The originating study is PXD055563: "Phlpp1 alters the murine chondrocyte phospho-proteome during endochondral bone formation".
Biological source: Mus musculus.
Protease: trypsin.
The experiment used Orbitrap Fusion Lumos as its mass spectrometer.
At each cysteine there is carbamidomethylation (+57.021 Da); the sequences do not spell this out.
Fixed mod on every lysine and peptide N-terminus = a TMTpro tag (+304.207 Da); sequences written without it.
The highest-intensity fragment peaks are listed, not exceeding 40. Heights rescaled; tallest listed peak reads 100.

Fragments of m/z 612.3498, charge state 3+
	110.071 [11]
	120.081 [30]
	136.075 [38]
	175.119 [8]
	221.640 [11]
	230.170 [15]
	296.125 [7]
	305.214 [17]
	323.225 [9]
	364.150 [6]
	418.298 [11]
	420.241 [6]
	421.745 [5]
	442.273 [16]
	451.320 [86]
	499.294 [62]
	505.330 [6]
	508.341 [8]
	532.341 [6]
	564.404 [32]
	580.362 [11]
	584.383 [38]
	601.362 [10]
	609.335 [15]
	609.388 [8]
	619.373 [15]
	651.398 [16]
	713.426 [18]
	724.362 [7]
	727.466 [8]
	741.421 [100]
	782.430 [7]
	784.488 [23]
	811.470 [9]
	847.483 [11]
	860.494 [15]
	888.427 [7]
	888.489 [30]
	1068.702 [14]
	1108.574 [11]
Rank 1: HGLEFYGYIK
Probability correct: 99%
Also possible: n/a
Theoretical neutral mass: 1834.0275 Da | Error: +0.1 ppm | Cleavages seen: 8 of 9 | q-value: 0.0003 | From protein: Protein arginine N-methyltransferase 3 (Prmt3, Q922H1) | Location: 80-89 | Protein's organism: Mus musculus | Observed mass: 1834.028 Da
Peak annotations: 110.07 -> imm(H) | 120.08 -> imm(F) | 136.08 -> imm(Y) | 221.64 -> b1++ | 305.21 -> cleaved tag | 442.27 -> b1 | 451.32 -> y1 | 499.29 -> b2 | 564.40 -> y2 | 584.38 -> a3 | 713.43 -> a4 | 727.47 -> y3 | 741.42 -> b4 | 784.49 -> y4 | 860.49 -> a5 | 888.49 -> b5 | 1108.57 -> b7